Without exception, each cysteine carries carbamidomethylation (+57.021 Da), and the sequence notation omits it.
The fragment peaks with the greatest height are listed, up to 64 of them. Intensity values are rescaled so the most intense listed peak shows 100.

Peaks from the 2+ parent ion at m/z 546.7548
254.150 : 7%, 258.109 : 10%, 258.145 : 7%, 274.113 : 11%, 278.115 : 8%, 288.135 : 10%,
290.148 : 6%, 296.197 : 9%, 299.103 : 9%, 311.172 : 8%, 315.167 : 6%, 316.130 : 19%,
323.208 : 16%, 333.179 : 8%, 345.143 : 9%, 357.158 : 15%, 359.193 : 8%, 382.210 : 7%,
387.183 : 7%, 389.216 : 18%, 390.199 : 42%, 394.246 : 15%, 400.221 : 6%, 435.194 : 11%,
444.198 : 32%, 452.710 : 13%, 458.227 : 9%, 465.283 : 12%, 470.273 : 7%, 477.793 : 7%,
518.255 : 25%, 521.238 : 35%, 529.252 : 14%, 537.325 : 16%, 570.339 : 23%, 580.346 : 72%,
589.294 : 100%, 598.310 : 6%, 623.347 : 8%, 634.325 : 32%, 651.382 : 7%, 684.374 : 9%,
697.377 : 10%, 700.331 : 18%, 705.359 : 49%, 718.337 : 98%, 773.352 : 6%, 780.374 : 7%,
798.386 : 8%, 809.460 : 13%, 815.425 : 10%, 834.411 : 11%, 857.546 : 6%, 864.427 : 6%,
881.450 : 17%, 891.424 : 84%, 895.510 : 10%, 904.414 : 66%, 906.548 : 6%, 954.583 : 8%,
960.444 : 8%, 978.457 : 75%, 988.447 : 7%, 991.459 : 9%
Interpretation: TSWEAEVDR
ID confidence: 0.90
Other contenders: none in contention
Formula: C46H69N13O18; Mass error: +6.1 ppm; Precursor neutral mass: 1091.495 Da; Residues whose order the peaks leave open: D8-R9
Identified fragments: 290.148 is y2, 389.216 is y3, 518.255 is y4, 589.294 is y5, 718.337 is y6, 904.414 is y7, 452.710 is y7^2, 991.459 is y8, 700.331 is y6-H2O, 444.198 is y7-NH3^2, 357.158 is b3-H2O
Further peaks fit a co-eluting peptide: LSGEALMGEGK (2+, m/z 546.27): 258.145 is b3, 333.179 is y3, 390.199 is y4, 458.227 is b5, 521.238 is y5, 634.325 is y6, 705.359 is y7, 891.424 is y9, 978.457 is y10

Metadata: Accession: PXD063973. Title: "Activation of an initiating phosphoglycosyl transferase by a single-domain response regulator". The sample material stems from Myxococcus xanthus DK 1622. The sample: strain: DK1622 background; material: cells. Digestion of the proteins employed trypsin. Fragmentation was carried out by HCD, with Orbitrap Exploris 480 as the instrument.